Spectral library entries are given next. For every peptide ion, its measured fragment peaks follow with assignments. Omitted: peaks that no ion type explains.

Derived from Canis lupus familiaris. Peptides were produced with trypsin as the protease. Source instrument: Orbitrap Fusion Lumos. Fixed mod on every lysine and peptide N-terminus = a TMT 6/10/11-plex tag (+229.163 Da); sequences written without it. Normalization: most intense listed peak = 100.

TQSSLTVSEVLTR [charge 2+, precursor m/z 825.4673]
175.119   32 "y(1)"
230.170   100 "cleaved tag"
259.141   17 "y(2)-17"
303.222   12 "a(1)"
331.219   15 "b(1)"
372.223   8 "y(3)-17"
459.279   9 "b(2)"
488.319   18 "y(4)"
546.310   11 "b(3)"
633.342   16 "b(4)"
746.425   15 "b(5)"
847.473   25 "b(6)"
904.511   9 "y(8)"
946.542   12 "b(7)"
1162.622   16 "b(9)"
1191.664   9 "y(11)"
How sure: very high, 99%

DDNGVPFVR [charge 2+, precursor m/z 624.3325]
158.092   7 "y(1)-17"
175.119   57 "y(1)"
217.133   21 "internal PF-28"
230.170   41 "cleaved tag"
245.128   36 "internal PF"
257.161   14 "y(2)-17"
274.187   8 "y(2)"
344.197   10 "internal VPF"
404.230   9 "y(3)-17"
460.225   39 "b(2)"
501.282   42 "y(4)-17"
518.308   30 "y(4)"
574.266   12 "b(3)"
603.293   8 "a(4)"
615.823   13 "parent-17^2+"
631.289   70 "b(4)"
674.398   13 "y(6)"
702.363   57 "a(5)"
712.345   7 "b(5)-18"
730.358   100 "b(5)"
771.414   8 "y(7)-17"
788.443   64 "y(7)"
827.411   6 "b(6)"
903.470   37 "y(8)"
946.484   13 "a(7)"
974.482   26 "b(7)"
How sure: very high, 99%

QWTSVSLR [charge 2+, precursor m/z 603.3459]
158.092   17 "y(1)-17"
173.129   9 "internal SL-28"
175.118   80 "y(1)"
201.123   9 "internal SL"
230.170   100 "cleaved tag"
271.177   14 "y(2)-17"
288.204   6 "y(2)"
330.234   23 "a(1)"
358.229   44 "b(1)"
375.235   5 "y(3)"
474.304   13 "y(4)"
516.315   5 "a(2)"
544.308   20 "b(2)"
561.336   12 "y(5)"
645.357   23 "b(3)"
662.384   22 "y(6)"
714.378   31 "b(4)-18"
732.389   49 "b(4)"
803.459   8 "a(5)"
813.446   9 "b(5)-18"
831.456   34 "b(5)"
848.464   59 "y(7)"
900.479   19 "b(6)-18"
918.490   38 "b(6)"
1013.561   6 "b(7)-18"
How sure: very high, 99%

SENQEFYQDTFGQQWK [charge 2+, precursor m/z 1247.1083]
136.075   11 "immonium Y"
230.170   100 "cleaved tag"
376.276   60 "y(1)"
418.250   12 "a(2)"
446.246   37 "b(2)"
560.286   26 "b(3)"
562.356   53 "y(2)"
660.353   29 "a(4)"
688.348   31 "b(4)"
690.413   24 "y(3)"
789.394   16 "a(5)"
817.390   83 "b(5)"
858.473   13 "y(5)-17"
875.493   26 "y(5)"
936.461   29 "a(6)"
947.431   12 "b(6)-17"
964.458   45 "b(6)"
1123.615   30 "y(7)"
1127.521   22 "b(7)"
1370.607   30 "b(9)"
How sure: very high, 99%